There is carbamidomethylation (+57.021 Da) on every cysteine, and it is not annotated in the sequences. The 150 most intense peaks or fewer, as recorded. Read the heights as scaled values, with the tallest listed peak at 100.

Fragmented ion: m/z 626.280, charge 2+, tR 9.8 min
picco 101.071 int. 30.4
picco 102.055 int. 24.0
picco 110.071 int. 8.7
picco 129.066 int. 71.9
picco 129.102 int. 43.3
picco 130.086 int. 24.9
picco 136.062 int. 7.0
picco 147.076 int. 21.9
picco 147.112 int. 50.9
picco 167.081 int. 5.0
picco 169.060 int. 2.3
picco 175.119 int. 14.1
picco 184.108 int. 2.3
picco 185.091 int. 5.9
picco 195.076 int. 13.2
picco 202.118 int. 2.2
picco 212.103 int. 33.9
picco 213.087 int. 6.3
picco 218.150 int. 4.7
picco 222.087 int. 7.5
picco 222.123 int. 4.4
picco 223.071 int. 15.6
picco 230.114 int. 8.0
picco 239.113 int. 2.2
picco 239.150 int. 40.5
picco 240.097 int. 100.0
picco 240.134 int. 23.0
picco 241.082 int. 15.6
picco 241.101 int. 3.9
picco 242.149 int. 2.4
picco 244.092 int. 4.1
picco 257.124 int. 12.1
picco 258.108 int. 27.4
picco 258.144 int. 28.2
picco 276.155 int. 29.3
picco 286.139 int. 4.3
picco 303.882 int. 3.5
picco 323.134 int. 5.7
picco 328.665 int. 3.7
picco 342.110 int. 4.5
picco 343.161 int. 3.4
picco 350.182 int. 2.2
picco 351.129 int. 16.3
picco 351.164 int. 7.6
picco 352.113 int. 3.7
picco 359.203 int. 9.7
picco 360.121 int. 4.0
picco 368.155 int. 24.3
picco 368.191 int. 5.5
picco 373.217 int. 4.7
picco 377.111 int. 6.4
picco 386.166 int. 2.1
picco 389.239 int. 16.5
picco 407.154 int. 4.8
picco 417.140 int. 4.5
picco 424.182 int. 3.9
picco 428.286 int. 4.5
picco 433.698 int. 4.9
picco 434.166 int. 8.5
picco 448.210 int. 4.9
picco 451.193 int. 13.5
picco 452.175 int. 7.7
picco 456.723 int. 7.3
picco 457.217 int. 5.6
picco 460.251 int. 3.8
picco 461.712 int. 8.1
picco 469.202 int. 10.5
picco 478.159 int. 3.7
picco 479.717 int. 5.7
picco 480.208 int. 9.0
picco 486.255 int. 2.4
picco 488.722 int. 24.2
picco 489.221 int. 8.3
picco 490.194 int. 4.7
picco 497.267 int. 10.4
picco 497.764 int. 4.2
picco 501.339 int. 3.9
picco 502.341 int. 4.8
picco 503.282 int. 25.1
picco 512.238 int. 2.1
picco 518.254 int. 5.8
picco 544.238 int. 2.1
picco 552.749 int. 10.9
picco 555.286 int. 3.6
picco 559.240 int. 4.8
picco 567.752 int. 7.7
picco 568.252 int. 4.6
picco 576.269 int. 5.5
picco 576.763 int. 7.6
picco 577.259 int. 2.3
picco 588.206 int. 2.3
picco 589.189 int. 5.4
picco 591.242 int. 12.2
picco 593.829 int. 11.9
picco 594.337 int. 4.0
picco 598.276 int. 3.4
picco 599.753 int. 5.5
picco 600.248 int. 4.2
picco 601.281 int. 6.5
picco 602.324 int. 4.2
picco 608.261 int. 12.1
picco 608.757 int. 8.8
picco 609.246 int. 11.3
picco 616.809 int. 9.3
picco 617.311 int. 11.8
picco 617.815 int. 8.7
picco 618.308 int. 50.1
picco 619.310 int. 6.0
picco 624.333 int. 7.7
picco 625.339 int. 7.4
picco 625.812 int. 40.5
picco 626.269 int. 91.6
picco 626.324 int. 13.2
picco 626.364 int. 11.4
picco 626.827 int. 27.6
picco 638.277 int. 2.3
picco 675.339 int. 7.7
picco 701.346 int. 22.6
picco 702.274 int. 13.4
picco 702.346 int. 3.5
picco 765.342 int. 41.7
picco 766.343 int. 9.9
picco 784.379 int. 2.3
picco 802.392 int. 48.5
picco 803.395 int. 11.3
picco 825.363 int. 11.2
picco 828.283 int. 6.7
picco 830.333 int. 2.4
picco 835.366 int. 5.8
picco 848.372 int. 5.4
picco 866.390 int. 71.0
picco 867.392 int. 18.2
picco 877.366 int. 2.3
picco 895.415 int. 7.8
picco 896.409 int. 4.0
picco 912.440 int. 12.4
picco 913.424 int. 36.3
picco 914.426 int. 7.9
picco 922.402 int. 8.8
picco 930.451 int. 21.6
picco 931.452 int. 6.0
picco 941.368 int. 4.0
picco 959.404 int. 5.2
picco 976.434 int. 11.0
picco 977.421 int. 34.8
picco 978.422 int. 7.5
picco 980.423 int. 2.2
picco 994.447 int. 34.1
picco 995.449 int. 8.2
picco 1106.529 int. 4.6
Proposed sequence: EQQTM[Oxidation]DNLEK (0.99)
Molecular formula: C49H82N14O22S; Calculated monoisotopic mass: 1250.5449 Da; Backbone bonds with an ion: 8 of 9; Source protein: Tripartite motif-containing protein 55 (TRIM55, Q9BYV6); Taxon: Homo sapiens; Precursor neutral mass: 1250.545 Da
Matched peaks:
101.07: immonium Q
102.06: a1
129.10: y1-H2O
130.09: y1-NH3
147.11: y1
230.11: a2
240.10: b2-H2O
241.08: b2-NH3
241.10: b2-H2O isotope
257.12: QQ internal
258.11: b2
258.14: y2-H2O
276.16: y2
343.16: DNL internal
368.16: b3-H2O
377.11: M[Oxidation]DN internal
386.17: b3
389.24: y3
433.70: y7(2+)
469.20: b4-H2O
478.16: TM[Oxidation]DN internal
486.26: y4-NH3
488.72: y8-H2O(2+)
489.22: y8-H2O(2+) isotope
490.19: M[Oxidation]DNL internal
503.28: y4
552.75: y9-H2O(2+)
601.28: y5-NH3
618.31: y5
619.31: y5 isotope
701.35: y6-CH4SO
702.35: y6-CH4SO isotope
765.34: y6
766.34: y6 isotope
802.39: y7-CH4SO
803.40: y7-CH4SO isotope
848.37: y7-H2O
866.39: y7
867.39: y7 isotope
930.45: y8-CH4SO
931.45: y8-CH4SO isotope
976.43: y8-H2O
977.42: y8-NH3
978.42: y8-NH3 isotope
994.45: y8
995.45: y8 isotope

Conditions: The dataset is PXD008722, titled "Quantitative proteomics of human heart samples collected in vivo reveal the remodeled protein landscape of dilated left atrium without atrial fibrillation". The analysed material came from Homo sapiens. Experimental condition: material: right atrium biopsy; clinical group: mitral valve regurgitation; fraction: 3. Enzyme used for proteolysis: trypsin. Fragmentation: HCD; instrument: Q Exactive.